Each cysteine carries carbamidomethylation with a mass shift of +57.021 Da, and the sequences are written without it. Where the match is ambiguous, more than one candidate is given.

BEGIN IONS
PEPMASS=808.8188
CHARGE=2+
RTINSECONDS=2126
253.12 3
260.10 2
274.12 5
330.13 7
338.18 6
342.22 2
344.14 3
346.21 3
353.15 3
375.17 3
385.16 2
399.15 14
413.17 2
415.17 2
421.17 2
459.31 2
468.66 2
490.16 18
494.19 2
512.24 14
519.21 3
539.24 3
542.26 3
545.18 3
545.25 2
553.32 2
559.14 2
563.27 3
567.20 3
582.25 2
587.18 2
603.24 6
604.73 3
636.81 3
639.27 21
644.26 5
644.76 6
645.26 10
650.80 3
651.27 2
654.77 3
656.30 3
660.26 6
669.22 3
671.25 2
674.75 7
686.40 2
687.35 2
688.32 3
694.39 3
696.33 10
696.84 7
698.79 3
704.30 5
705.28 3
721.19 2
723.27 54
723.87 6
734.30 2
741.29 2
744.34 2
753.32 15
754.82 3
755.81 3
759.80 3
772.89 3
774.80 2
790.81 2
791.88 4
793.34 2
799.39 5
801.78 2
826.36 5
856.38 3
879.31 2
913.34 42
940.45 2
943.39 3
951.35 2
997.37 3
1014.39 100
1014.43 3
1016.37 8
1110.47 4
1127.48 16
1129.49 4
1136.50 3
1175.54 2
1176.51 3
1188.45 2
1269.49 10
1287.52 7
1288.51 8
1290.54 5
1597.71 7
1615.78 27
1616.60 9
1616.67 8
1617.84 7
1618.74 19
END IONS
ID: DDVCITCNGEDYR (near certain)
Matched intensity: 40%; Bond coverage: 8 of 12; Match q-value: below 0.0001; Neutral mass: 1615.623 Da
Marked peaks:
338.18	y2+
582.25	y4+
639.27	y5+
753.32	y6+
913.34	y7+
1014.39	y8+
1127.48	y9+
1287.52	y10+
644.26	y10++
330.13	b3+
490.16	b4+
603.24	b5+
704.30	b6+
997.37	y8-NH3+
1269.49	y10-H2O+
375.17	internal CIT
644.76	y10++ iso1

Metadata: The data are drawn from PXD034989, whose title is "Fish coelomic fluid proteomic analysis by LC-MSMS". The proteins underwent trypsin digestion. The instrument was timsTOF Pro.